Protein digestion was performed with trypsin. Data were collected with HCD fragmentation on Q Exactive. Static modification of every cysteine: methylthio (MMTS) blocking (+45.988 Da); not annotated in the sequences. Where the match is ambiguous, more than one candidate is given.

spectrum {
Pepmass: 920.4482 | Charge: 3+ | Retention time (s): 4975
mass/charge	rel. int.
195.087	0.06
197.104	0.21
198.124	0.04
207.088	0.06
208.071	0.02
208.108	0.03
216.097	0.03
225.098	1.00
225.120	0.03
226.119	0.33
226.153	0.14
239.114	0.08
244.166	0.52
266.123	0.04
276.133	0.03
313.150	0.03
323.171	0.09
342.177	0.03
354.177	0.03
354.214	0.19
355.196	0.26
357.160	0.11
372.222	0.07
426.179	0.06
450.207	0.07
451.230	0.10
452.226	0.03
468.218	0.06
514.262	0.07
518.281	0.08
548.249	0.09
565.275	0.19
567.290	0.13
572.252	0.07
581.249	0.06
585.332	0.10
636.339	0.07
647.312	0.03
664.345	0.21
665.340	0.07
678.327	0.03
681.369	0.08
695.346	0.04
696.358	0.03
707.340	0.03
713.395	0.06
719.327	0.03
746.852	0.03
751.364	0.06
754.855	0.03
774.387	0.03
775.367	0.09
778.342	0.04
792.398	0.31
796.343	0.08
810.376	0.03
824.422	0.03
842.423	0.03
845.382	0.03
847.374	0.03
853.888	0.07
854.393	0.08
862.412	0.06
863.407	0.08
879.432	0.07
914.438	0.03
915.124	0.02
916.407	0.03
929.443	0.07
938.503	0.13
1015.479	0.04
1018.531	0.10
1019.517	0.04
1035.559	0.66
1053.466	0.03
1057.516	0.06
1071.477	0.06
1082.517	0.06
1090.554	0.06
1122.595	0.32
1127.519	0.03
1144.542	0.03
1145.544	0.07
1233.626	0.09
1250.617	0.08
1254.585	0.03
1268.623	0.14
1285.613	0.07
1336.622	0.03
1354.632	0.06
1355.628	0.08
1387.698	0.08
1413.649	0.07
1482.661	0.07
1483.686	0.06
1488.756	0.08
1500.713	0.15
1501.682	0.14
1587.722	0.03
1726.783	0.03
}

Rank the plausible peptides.
HSPQMSQFQSLTHQSPPQQNVQPK (very high, 99%)

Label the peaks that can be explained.
197.10 a2, 198.12 int. PQ-CO, 207.09 b2-H2O, 216.10 int. SQ, 225.10 b2, 226.12 int. PQ, 226.15 y2-H2O, 239.11 int. TH, 244.17 y2, 266.12 int. HQ, 276.13 int. QF, 313.15 int. SPQ, 323.17 int. PPQ, 342.18 int. QNV, 354.18 int. PQQ, 354.21 y3-H2O, 355.20 y3-NH3, 357.16 int. PQM, 372.22 y3, 450.21 b4, 451.23 int. PPQQ, 468.22 int. PQQN, 518.28 y9++, 565.28 int. PPQQN, 567.29 int. PQQNV, 572.25 int. PQMSQ, 581.25 b5, 585.33 y5, 664.35 int. PPQQNV, 695.35 int. PQQNVQ, 696.36 y6-NH3, 713.40 y6, 778.34 b7-H2O, 796.34 b7, 810.38 b14-H2O++, 824.42 y7-NH3, 853.89 b15-H2O++, 854.39 b15-NH3++, 914.44 p-H2O+++, 938.50 y8, 1015.48 b18-NH3++, 1018.53 y9-NH3, 1035.56 y9, 1053.47 b9-H2O, 1071.48 b9, 1122.60 y10, 1233.63 y11-NH3, 1354.63 b12-H2O, 1355.63 b12-NH3, 1387.70 y12, 1488.76 y13

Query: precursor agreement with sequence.
Computed m/z 920.4488, giving -0.6 ppm error.

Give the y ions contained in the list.
y2, y3, y5, y6, y8, y9, y10, y12 and y13.

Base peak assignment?
The signal at m/z 225.098 corresponds to b2, namely the first 2 residues (HS), charge 1+.

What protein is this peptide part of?
Bromodomain-containing protein 4 (BRD4, O60885), residues 1069 to 1092.